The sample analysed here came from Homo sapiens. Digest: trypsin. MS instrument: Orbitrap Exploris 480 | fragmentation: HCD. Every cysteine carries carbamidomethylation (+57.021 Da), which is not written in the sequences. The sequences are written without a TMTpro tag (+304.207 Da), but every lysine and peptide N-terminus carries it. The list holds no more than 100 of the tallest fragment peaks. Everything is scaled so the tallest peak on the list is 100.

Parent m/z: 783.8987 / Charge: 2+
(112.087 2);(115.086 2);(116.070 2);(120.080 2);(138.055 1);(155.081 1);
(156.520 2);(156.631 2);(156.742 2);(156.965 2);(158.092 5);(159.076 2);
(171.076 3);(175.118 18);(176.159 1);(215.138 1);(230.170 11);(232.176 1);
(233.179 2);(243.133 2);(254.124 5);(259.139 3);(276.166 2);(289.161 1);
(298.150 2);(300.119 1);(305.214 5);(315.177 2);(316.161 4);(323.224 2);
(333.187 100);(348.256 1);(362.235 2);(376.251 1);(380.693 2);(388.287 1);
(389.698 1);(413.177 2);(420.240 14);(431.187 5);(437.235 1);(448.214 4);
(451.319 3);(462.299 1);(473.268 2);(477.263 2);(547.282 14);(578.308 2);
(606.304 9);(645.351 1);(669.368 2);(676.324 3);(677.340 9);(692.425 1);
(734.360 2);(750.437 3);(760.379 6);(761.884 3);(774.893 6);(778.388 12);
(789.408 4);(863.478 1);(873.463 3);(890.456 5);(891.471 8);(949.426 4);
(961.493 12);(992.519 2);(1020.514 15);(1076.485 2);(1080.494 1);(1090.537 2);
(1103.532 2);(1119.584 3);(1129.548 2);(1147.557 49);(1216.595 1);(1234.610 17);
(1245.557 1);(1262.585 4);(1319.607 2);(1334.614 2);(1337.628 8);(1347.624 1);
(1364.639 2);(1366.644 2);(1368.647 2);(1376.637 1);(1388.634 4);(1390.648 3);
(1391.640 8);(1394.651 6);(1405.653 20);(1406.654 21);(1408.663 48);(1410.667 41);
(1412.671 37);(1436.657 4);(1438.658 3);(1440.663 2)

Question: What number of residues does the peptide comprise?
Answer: Its length is 12 residues.

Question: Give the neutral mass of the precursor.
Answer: 1565.783 Da, calculated as (m/z − 1.00728) × 2.

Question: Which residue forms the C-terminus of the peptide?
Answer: R, arginine.

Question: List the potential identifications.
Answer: DGEATLEVDGTR
Match confidence: confident
Competing matches: none

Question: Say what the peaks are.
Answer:
112.087 → Imm-R-NH3
158.092 → y1-NH3
159.076 → int(GT)
175.118 → y1
215.138 → int(TL)
243.133 → int(LE)
259.139 → y2-NH3
276.166 → y2
305.214 → tag ion
315.177 → y3-H2O
316.161 → y3-NH3
333.187 → y3
420.240 → b1
431.187 → y4-NH3
448.214 → y4
477.263 → b2
547.282 → y5
578.308 → a3
606.304 → b3
676.324 → y6
677.340 → b4
760.379 → b5-H2O
774.893 → precursor-H2O(2+)
778.388 → b5
789.408 → y7
863.478 → a6
873.463 → b6-H2O
890.456 → y8
891.471 → b6
961.493 → y9
992.519 → a7
1020.514 → b7
1090.537 → y10
1119.584 → b8
1129.548 → y11-H2O
1147.557 → y11
1216.595 → b9-H2O
1234.610 → b9

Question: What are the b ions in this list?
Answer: b1, b2, b3, b4, b5, b6, b7, b8 and b9.